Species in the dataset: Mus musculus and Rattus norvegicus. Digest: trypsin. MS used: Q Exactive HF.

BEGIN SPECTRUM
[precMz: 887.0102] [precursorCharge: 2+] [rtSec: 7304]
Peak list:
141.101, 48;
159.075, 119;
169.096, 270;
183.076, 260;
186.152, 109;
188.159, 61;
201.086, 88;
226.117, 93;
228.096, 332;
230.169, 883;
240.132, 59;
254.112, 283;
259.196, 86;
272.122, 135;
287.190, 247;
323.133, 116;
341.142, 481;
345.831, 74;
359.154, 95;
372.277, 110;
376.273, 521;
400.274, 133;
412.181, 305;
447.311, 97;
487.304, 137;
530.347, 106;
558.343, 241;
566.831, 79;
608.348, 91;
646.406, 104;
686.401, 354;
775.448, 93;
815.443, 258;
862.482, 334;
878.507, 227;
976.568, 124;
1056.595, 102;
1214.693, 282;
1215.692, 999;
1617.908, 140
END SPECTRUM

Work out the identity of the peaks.
376.273 -> y1 +K(tmt); 646.406 -> y4 +GNV; 1215.692 -> y9; 608.348 -> y9++; 287.190 -> b1 +(tmt)-G; 400.274 -> b2 +I; 487.304 -> b3 +S; 558.343 -> b4 +A; 686.401 -> b5 +Q; 815.443 -> b6 +E; 1056.595 -> b8 +IQ; 259.196 -> a1; 372.277 -> a2; 530.347 -> a4; 878.507 -> prec-NH3++; 159.075 -> internal SA; 230.169 -> intact tag

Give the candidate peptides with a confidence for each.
{"(tmt)-GISAQEIQAGNVK(tmt)": "very strong, 99%"}

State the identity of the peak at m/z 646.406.
Peak m/z 646.406 -> y4: the last 4 residues (GNVK), charge 1+.

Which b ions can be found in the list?
b1, b2, b3, b4, b5, b6 and b8.

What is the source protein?
Xin actin-binding repeat-containing protein 2 (Xirp2, Q4U4S6, Mus musculus), residues 813 to 825; the same sequence is also encoded elsewhere (other genes: 1).

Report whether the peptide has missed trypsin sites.
None.